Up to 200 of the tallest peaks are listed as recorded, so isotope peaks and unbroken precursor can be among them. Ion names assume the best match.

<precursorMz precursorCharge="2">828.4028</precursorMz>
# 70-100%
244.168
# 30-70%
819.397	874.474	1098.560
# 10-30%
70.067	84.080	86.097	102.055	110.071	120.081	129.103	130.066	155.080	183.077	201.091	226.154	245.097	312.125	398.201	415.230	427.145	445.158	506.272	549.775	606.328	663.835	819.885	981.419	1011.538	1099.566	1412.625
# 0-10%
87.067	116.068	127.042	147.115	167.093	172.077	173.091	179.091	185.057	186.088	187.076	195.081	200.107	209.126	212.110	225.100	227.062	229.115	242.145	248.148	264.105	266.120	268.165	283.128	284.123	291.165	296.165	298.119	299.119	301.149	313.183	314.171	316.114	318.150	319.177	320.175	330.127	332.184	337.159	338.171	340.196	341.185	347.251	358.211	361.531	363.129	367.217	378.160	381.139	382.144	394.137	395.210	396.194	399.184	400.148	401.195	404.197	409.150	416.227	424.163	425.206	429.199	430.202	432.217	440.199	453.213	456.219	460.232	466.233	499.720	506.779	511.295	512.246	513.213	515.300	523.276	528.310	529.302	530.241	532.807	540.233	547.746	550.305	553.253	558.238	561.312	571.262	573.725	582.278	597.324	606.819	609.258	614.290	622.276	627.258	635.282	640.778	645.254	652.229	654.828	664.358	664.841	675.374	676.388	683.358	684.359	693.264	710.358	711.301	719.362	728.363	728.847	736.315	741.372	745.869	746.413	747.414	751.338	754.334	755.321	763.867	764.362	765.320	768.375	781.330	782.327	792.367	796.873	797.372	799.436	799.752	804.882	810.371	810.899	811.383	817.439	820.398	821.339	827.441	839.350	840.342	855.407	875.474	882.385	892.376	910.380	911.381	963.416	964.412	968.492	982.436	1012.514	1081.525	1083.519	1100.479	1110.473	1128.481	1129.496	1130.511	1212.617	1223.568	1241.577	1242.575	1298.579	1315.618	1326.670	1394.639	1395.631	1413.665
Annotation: 147.12: y1 +K, 244.17: y2 +P, 358.21: y3 +N, 415.23: y4 +G, 528.31: y5 +L, 675.37: y6 +F, 746.41: y7 +A, 817.44: y8 +A, 874.47: y9 +G, 1011.54: y10 +H, 506.27: y10^2, 1098.56: y11 +S, 549.78: y11^2, 606.33: y12^2 +I, 1326.67: y13 +D, 663.84: y13^2, 728.36: y14^2 +E, 763.87: y15^2 +A, 201.09: b2 +EA, 330.13: b3 +E, 445.16: b4 +D, 558.24: b5 +I, 645.25: b6 +S, 782.33: b7 +H, 839.35: b8 +G, 910.38: b9 +A, 981.42: b10 +A, 1128.48: b11 +F, 1241.58: b12 +L, 1298.58: b13 +G, 1412.63: b14 +N, 755.32: b15^2 +P, 129.10: y1-H2O, 226.15: y2-H2O, 340.20: y3-H2O, 341.19: y3-NH3, 398.20: y4-NH3, 511.30: y5-NH3, 1081.53: y11-NH3, 597.32: y12-H2O^2, 654.83: y13-H2O^2, 719.36: y14-H2O^2, 183.08: b2-H2O, 312.13: b3-H2O, 427.15: b4-H2O, 540.23: b5-H2O, 627.26: b6-H2O, 821.34: b8-H2O, 892.38: b9-H2O, 963.42: b10-H2O, 1110.47: b11-H2O, 1223.57: b12-H2O, 640.78: b13-H2O^2, 1394.64: b14-H2O, 102.06: a1, 173.09: a2, 530.24: a5, 754.33: a7, 882.39: a9, 1100.48: a11, 819.40: parent-H2O^2, 819.89: parent-NH3^2, 225.10: int SH, 229.12: int DI, 266.12: int HGA, 316.11: int AED, 337.16: int HGAA, 429.20: int AEDI, 432.22: int FLGN, 453.21: int DISH, 70.07: imm(P), 84.08: imm(K-NH3), 86.10: imm(L/I), 110.07: imm(H), 120.08: imm(F), 416.23: y4 13C, 506.78: y10^2 13C, 606.82: y12^2 13C, 676.39: y6 13C, 747.41: y7 13C, 764.36: y15^2 13C, 820.40: parent-NH3^2 13C, 840.34: b8 13C, 875.47: y9 13C, 911.38: b9 13C, 964.41: b10-H2O 13C, 982.44: b10 13C, 1099.57: y11 13C, 1129.50: b11 13C, 1130.51: b11 13C2, 1242.58: b12 13C, 1395.63: b14-H2O 13C
Top hit: EAEDISHGAAFLGNPK
Est. probability: 99%
Modifications: none
Calculated monoisotopic mass: 1654.7951 Da
Share of listed intensity explained: 73%
Bonds covered: 15 of 15
Taxon: Apis mellifera
Measured neutral mass: 1654.791 Da
Order not shown by the fragments: none

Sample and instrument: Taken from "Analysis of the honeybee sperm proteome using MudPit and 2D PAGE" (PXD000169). The sample derives from Apis mellifera. Experimental condition: material: sperm; time: adult male, 2-3 weeks after emergence; method: MudPIT, strong cation exchange then C18, Agilent QTOF. Enzymatic digestion was performed using trypsin.